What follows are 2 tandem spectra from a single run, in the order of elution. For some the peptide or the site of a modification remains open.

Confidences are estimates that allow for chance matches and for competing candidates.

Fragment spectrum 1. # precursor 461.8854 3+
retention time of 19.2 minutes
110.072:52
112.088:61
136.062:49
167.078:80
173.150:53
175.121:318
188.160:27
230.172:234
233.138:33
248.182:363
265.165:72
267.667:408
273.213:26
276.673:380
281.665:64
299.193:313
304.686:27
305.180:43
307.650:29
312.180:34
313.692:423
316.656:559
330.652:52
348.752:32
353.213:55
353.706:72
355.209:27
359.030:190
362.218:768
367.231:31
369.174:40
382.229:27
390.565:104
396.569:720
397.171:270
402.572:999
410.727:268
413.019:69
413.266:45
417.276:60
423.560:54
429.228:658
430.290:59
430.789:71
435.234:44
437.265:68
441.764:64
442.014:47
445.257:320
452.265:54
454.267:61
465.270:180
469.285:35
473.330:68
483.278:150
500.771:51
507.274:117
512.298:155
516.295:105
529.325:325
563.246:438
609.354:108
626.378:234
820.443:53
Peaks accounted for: 112.088 = Imm-R-NH3, 175.121 = y1, 230.172 = tag ion, 265.165 = y4 2+, 304.686 = y5-H2O 2+, 305.180 = y5-NH3 2+, 313.692 = y5 2+, 353.213 = y6-H2O 2+, 353.706 = y6-NH3 2+, 355.209 = PTR internal, 362.218 = y6 2+, 369.174 = a1, 397.171 = b1, 429.228 = parent-H3PO4 3+, 445.257 = y8-H3PO4 2+, 452.265 = PPTR internal, 512.298 = y4-NH3, 529.325 = y4, 563.246 = b3-H3PO4, 609.354 = y5-NH3, 626.378 = y5
Peptide call: [+229.1629]-S[+79.9663]PS[+79.9663]PPPTRR (75%)

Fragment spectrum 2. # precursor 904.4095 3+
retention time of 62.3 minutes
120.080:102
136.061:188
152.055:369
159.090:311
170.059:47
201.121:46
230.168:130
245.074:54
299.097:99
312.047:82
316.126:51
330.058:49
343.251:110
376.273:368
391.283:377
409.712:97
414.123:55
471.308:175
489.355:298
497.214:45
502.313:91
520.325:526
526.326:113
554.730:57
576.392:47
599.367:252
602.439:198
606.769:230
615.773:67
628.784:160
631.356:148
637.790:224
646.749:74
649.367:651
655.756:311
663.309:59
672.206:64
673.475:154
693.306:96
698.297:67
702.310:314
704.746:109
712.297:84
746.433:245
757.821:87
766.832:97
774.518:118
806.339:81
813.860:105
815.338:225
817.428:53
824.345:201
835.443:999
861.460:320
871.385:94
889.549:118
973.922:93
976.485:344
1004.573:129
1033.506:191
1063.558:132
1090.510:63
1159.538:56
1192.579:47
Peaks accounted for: 159.090 = Imm-W, 230.168 = tag ion, 376.273 = y1, 489.355 = y2, 497.214 = b7-H3PO4 2+, 526.326 = b3-H3PO4, 554.730 = b8-H3PO4 2+, 602.439 = y3, 655.756 = b10-H3PO4 2+, 663.309 = b4-H2O, 673.475 = y4, 704.746 = b10 2+, 712.297 = b11-H3PO4 2+, 774.518 = y5, 889.549 = y6, 1004.573 = y7
Peptide call: [+229.1629]-RGT[+79.9663]GQS[+79.9663]DDSDIWDDTALIK[+229.1629] (98%)
Mass error: -8.4 ppm

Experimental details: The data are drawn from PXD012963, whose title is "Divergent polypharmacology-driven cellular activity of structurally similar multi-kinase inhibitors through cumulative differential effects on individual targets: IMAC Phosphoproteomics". This sample is of Homo sapiens origin. enzyme=trypsin. Run on Q Exactive.